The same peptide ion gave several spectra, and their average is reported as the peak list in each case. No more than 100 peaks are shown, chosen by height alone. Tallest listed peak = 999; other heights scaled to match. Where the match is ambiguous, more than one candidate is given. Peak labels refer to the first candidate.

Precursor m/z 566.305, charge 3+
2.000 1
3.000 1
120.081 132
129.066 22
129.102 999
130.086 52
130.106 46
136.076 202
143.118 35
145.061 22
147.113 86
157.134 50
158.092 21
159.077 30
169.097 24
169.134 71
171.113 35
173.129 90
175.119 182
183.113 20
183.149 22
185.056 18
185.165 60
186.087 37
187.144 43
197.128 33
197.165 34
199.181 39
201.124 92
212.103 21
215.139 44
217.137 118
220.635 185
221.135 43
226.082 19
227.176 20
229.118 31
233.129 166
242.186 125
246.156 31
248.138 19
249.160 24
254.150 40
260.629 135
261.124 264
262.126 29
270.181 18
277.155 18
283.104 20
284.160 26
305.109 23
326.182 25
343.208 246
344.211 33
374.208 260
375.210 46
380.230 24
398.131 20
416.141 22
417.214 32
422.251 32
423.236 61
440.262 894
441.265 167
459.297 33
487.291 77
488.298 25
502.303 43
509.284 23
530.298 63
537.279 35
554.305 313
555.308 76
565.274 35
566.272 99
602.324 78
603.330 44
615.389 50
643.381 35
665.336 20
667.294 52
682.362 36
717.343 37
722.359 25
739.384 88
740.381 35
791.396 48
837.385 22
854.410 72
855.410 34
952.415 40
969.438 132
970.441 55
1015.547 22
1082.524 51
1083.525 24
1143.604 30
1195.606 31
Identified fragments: 175.119 y1; 246.156 y2; 343.208 y3; 440.262 y4; 220.635 y4(2+); 554.305 y5; 682.362 y6; 739.384 y7; 854.410 y8; 969.438 y9; 1082.524 y10; 1195.606 y11; 242.186 b2; 502.303 b4; 615.389 b5; 422.251 b7(2+); 1015.547 b9; 1143.604 b10; 158.092 y1-NH3; 326.182 y3-NH3; 423.236 y4-NH3; 537.279 y5-NH3; 665.336 y6-NH3; 722.359 y7-NH3; 837.385 y8-NH3; 952.415 y9-NH3; 169.097 internal PA; 186.087 internal GQ; 199.181 internal LL-CO; 201.124 internal LN[Deamidated]-CO; 212.103 internal NP; 227.176 internal LL; 229.118 internal LN[Deamidated]; 233.129 internal PY-CO; 249.160 internal YL-CO; 261.124 internal PY; 277.155 internal YL; 374.208 internal PYL; 416.141 internal N[Deamidated]N[Deamidated]GQ; 487.291 internal PYLL; 602.324 internal PYLLN[Deamidated]; 717.343 internal PYLLN[Deamidated]N[Deamidated]; 136.076 Imm-Y; 221.135 y4(2+) 13C; 262.126 internal PY 13C; 344.211 y3 13C; 375.210 internal PYL 13C; 441.265 y4 13C; 488.298 internal PYLL 13C; 555.308 y5 13C; 603.330 internal PYLLN[Deamidated] 13C; 740.381 y7 13C; 855.410 y8 13C; 970.441 y9 13C; 1083.525 y10 13C
Interpretation: IKPYLLN[Deamidated]N[Deamidated]GQNPPAR
Posterior probability: 0.99
Elemental formula: C76H121N21O23
Calculated mass: 1695.8944 Da
Intensity explained: 63%
Bonds covered: 12 of 14
From protein: Succinate dehydrogenase iron-sulfur subunit (sdhB, P07014)
Species: Escherichia coli

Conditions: The biological material was derived from Escherichia coli. Tandem mass spectra were obtained by HCD.